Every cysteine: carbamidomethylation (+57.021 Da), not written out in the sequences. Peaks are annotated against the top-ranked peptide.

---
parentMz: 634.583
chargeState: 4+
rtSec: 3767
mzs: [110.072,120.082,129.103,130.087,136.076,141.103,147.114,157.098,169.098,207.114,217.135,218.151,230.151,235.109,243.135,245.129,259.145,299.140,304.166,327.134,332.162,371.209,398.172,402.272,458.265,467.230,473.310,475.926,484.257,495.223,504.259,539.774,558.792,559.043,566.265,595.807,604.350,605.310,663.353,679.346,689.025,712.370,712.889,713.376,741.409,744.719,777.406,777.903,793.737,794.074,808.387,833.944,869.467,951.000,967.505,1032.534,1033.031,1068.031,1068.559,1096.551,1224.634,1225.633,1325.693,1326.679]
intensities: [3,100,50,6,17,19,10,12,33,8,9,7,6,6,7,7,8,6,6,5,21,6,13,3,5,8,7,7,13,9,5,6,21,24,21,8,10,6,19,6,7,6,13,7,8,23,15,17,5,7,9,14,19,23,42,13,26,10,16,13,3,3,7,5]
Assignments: 147.114 = y1; 218.151 = y2; 402.272 = y4; 473.310 = y5; 604.350 = y6; 741.409 = y7; 371.209 = y7(2+); 967.505 = y9; 484.257 = y9(2+); 1096.551 = y10; 1224.634 = y11; 1325.693 = y12; 663.353 = y12(2+); 712.889 = y13(2+); 777.406 = y14(2+); 833.944 = y15(2+); 869.467 = y16(2+); 951.000 = y17(2+); 1032.534 = y18(2+); 712.370 = y19(3+); 744.719 = y20(3+); 558.792 = y20(4+); 793.737 = y21(3+); 157.098 = b2; 304.166 = b3; 130.087 = y1-17; 539.774 = y10-18(2+); 129.103 = a2; 141.103 = internal PA-28; 169.098 = internal PA; 207.114 = internal AY-28; 217.135 = internal FP-28; 230.151 = internal TK; 235.109 = internal AY; 243.135 = internal IE; 245.129 = internal FP; 299.140 = internal YY-28; 327.134 = internal YY; 332.162 = internal PAY; 398.172 = internal AYY; 458.265 = internal EVTK; 495.223 = internal PAYY; 566.265 = internal PAYYA; 679.346 = internal PAYYAI; 110.072 = imm(H); 120.082 = imm(F); 136.076 = imm(Y); 559.043 = y20(4+) isotope; 777.903 = y14(2+) isotope; 794.074 = y21(3+) isotope; 1033.031 = y18(2+) isotope; 1225.633 = y11 isotope
Best match: GVFPAYYAIEVTKEPEHMAALAK, probability 0.99
PTMs: none | Monoisotopic mass: 2534.2879 Da | Matched intensity: 89% | From protein: C-Jun-amino-terminal kinase-interacting protein 1 (MAPK8IP1, Q9UQF2) | Position in protein: 537-559 | Species: Homo sapiens

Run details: In terms of species, the sample is from Homo sapiens. Enzyme used for proteolysis: trypsin. Spectra were acquired by HCD fragmentation.